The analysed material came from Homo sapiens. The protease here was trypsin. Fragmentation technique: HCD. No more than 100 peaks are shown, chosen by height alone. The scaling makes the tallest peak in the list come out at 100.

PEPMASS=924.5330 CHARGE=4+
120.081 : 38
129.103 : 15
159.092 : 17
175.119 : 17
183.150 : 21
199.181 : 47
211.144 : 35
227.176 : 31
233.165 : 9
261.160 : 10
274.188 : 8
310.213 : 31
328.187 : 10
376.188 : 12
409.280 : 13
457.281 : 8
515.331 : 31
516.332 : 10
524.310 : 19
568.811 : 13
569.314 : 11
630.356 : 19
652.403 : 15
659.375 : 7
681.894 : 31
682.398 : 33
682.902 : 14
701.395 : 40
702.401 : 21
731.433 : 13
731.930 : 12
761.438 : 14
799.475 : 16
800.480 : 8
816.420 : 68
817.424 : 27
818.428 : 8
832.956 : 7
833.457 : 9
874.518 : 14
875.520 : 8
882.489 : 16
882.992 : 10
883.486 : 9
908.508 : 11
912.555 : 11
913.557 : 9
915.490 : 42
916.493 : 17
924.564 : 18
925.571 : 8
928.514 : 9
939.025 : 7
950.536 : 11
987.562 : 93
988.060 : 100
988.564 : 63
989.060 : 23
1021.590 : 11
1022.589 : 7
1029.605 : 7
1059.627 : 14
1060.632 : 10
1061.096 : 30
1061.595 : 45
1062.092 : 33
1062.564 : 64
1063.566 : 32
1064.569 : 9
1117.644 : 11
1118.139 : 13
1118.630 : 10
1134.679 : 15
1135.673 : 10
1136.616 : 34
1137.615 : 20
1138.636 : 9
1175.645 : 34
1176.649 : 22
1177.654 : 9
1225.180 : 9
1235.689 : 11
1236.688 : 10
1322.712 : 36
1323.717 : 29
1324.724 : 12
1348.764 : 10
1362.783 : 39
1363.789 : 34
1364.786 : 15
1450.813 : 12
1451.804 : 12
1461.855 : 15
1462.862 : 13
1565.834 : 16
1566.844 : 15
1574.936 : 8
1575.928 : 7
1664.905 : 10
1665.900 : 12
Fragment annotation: y17++ M+1 (988.060), y17++ (987.562), y7 (816.420), y9 (1062.564), y17++ M+2 (988.564), a2 (199.181), y18++ M+1 (1061.595), y8 (915.490), y6 (701.395), b11 (1362.783), imm(F) (120.081), y11 (1322.712), int. PL (211.144), b11 M+1 (1363.789), y10 (1175.645), y18++ M+2 (1062.092), b11++ M+1 (682.398), y9 M+1 (1063.566), b11++ (681.894), y4 (515.331), int. PLV (310.213), b2 (227.176), y18++ (1061.096), y11 M+1 (1323.717), y7 M+1 (817.424), y17++ M+3 (989.060), y10 M+1 (1176.649), int. PL-CO (183.150), y6 M+1 (702.401), int. PLVVD (524.310), y5 (630.356), y1 (175.119), imm(W) (159.092), y8 M+1 (916.493), y13 (1565.834), y15++ (882.489), y13 M+1 (1566.844), b11 M+2 (1364.786), int. PLVVDK (652.403), b9 (1134.679), b12 (1461.855), b7 (874.518), b6 (761.438), b11++ M+2 (682.902), b12 M+1 (1462.862), b12++ (731.433), y19++ M+1 (1118.139), int. PLVV (409.280), y11 M+2 (1324.724), y12 (1450.813), y12 M+1 (1451.804), y14 M+1 (1665.900), b12++ M+1 (731.930), int. FLD (376.188), y19++ (1117.644), y26+++ (1021.590), y14 (1664.905), y4 M+1 (516.332), int. LDV (328.187), y15++ M+1 (882.992), int. LF (261.160), b9 M+1 (1135.673), y10 M+2 (1177.654), y14++ M+1 (833.457), y9 M+2 (1064.569), y15++ M+2 (883.486), int. LF-CO (233.165), b13 (1574.936), y2 (274.188), int. VLFP (457.281), b7 M+1 (875.520), y7 M+2 (818.428), b13 M+1 (1575.928), y16++ (939.025), y14++ (832.956)
Suggested sequence: IIWGYKILFLDVLFPLVVDKFLFVDADQIVR (0.99)
Chemical formula: C184H280N38O42; Calculated mass: 3694.0942 Da; Precursor error: +2.3 ppm; Bond coverage: 24 of 30